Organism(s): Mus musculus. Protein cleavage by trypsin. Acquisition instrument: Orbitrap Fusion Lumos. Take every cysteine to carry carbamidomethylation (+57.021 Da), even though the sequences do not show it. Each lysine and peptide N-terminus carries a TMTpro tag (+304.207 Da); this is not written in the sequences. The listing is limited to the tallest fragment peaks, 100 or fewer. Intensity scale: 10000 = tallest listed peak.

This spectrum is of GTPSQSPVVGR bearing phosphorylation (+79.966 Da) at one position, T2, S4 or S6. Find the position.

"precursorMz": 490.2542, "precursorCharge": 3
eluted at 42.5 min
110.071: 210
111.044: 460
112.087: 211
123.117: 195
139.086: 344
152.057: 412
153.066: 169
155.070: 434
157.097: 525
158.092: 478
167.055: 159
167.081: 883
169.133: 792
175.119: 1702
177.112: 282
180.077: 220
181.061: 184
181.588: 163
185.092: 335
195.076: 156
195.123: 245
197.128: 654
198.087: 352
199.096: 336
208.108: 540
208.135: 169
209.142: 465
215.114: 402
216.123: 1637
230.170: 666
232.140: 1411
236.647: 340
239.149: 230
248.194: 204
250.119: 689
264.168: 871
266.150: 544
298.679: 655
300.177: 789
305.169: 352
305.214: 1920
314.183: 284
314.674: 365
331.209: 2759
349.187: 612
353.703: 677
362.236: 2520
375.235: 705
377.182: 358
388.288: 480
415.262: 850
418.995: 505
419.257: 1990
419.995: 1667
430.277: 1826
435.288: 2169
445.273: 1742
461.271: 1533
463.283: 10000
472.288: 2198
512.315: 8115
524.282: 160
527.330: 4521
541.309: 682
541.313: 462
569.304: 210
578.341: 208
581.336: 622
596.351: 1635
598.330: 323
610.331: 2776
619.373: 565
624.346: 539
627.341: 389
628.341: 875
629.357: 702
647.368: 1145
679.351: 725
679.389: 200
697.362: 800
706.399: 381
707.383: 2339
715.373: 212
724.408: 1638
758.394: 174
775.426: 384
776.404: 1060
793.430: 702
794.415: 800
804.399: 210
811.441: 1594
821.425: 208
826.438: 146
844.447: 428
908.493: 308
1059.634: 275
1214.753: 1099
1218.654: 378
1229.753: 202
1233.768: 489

With the modification at S6, the peptide reads GTPSQS[Phospho]PVVGR. The ion evidence from b(4) at 647.368 and b(5) at 775.426 matches a modified S6 and not a modification on S4. It is S6, and not T2, that fits b(2) at 463.283, b(4) at 647.368 and b(5) at 775.426.

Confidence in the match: 99%
Ion assignments:
immonium R-17	112.09
int. VG	157.10
y(1)-17	158.09
int. PS-18	167.08
int. PV-28	169.13
y(1)	175.12
int. PS	185.09
int. PV	197.13
y(2)-17	215.11
y(2)	232.14
y(5)^2	264.17
y(6)-98^2	298.68
cleaved tag	305.21
y(3)-17	314.18
y(3)	331.21
b(1)	362.24
y(4)	430.28
a(2)	435.29
b(2)-18	445.27
b(2)	463.28
y(5)	527.33
y(6)-98	596.35
a(4)	619.37
b(4)-18	629.36
b(4)	647.37
y(7)-98	724.41
b(5)-17	758.39
b(5)	775.43
y(8)-98	811.44
b(6)-98	844.45
y(9)-98	908.49